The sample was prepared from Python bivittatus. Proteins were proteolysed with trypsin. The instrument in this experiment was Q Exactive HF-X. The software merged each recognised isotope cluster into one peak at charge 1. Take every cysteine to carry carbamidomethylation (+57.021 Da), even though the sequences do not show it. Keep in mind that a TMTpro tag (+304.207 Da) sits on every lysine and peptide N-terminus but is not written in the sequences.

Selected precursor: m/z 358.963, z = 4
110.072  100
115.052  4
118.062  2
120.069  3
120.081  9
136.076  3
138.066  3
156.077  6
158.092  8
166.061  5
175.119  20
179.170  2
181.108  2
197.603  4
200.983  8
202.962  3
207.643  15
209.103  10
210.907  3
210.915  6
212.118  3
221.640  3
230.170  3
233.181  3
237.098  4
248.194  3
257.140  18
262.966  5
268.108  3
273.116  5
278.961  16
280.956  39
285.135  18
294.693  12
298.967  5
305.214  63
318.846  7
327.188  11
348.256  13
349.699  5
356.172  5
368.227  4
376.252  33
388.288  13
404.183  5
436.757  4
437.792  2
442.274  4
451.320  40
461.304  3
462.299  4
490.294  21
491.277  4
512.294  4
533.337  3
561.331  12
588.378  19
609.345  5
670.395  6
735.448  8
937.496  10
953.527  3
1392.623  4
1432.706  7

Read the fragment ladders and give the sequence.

In neutral form, the 4+ precursor at m/z 358.963 has a mass of 1431.823 Da.

Start at 19.018 (water plus a proton) and follow the y series from the C-terminus:
y1 451.320: +432.302 = K(+304.21)
y2 588.378: +137.058 = H
y3 735.448: +147.070 = F
The gap from the last y ion to the whole peptide (MH+) is 697.38, which corresponds to a stretch that the mass alone does not identify

The b series goes from the N-terminus, and its starting value is a proton (1.007):
b1 376.252: +375.245 = A with the terminal +304.21
b2 490.294: +114.042 = N
b3 561.331: +71.037 = A

Given the precursor mass, the b ion at 561.331 and the y ion at 735.448 break bonds that are 137.06 apart: H

We match the spectrum to ANAHFHK, calculated mass 1431.823 Da.

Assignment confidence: 99%
Ion assignments: immonium H (110.072) | immonium F (120.081) | AH-CO internal (181.108) | AH internal (209.103) | HF-CO internal (257.140) | HF internal (285.135) | y_2++ (294.693) | intact tag (305.214) | a_1 (348.256) | b_4++ (349.699) | AHF internal (356.172) | y_3++ (368.227) | b_1 (376.252) | y_4++ (436.757) | y_1 (451.320) | a_2 (462.299) | b_2 (490.294) | a_3 (533.337) | b_3 (561.331) | y_2 (588.378) | y_3 (735.448)